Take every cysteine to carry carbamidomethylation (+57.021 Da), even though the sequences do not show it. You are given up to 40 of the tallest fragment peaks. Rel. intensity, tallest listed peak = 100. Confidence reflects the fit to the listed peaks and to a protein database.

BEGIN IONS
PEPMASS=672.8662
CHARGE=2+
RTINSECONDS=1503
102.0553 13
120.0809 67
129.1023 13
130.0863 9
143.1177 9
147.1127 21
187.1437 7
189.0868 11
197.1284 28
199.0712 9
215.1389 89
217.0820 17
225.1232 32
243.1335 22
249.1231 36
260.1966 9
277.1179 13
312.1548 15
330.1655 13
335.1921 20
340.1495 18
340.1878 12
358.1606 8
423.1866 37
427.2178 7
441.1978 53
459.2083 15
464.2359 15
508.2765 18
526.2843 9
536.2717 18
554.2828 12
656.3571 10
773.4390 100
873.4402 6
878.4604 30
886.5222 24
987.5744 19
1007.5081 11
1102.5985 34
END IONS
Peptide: ELDTIVPLESTK (prob. 99%)
Modifications: none; Precursor error: -0.4 ppm; Explained intensity: 69%; Backbone bonds with an ion: 7 of 11; Organism: Homo sapiens; Order not fixed by the main ion series: E1-L2, V6-L8, S10-T11
Matched peaks: [(102.0553, "a1"), (129.1023, "y1-H2O"), (130.0863, "y1-NH3"), (147.1127, "y1"), (189.0868, "int ST"), (197.1284, "int VP"), (199.0712, "int DT-H2O"), (215.1389, "a2"), (217.0820, "int DT"), (225.1232, "b2-H2O"), (243.1335, "b2"), (330.1655, "a3"), (335.1921, "y3"), (340.1495, "b3-H2O"), (340.1878, "int PLE"), (358.1606, "b3"), (427.2178, "int PLES"), (441.1978, "b4-H2O"), (459.2083, "b4"), (464.2359, "y4"), (554.2828, "b5-H2O"), (656.3571, "y6-H2O"), (773.4390, "y7"), (886.5222, "y8"), (987.5744, "y9"), (1102.5985, "y10")]

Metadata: In terms of species, the sample is from Homo sapiens. Experimental condition: run type: fraction series; strain: Hep3B; material: cells; health: hepatocellular carcinoma; method: Q Exactive, data-dependent LC-MS/MS; fraction: fraction 24. Fragmentation: HCD.